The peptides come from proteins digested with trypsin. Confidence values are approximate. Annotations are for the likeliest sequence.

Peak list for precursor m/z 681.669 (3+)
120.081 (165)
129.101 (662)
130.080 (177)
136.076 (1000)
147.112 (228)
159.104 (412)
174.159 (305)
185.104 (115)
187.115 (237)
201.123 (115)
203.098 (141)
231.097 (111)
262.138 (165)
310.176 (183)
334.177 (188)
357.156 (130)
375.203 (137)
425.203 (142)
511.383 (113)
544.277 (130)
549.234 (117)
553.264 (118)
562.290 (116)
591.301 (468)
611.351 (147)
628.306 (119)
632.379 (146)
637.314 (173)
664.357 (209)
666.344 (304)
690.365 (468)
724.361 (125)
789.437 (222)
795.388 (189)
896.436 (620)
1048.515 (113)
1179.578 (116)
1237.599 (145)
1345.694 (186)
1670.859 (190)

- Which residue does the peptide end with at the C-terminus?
  K (lysine).

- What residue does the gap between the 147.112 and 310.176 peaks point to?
  The difference is 163.064, which corresponds to tyrosine (Y), residue mass 163.063.

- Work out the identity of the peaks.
  136.076 imm(Y), 129.101 y1-18, 896.436 y7, 666.344 y5, 147.112 y1, 795.388 y6, 334.177 b3, 310.176 y2, 425.203 y3, 544.277 b5-17, 553.264 y4

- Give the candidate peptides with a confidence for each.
  YGLVQIDGDSVTELQDYK (almost certain)

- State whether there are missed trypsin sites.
  No missed sites.

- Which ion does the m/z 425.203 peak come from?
  The peak at m/z 425.203 is the ion y3, which here means the last 3 residues (DYK), charge 1+.

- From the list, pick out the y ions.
  y1, y2, y3, y4, y5, y6 and y7.

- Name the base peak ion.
  m/z 136.076 is identified as imm(Y), representing the immonium ion of tyrosine.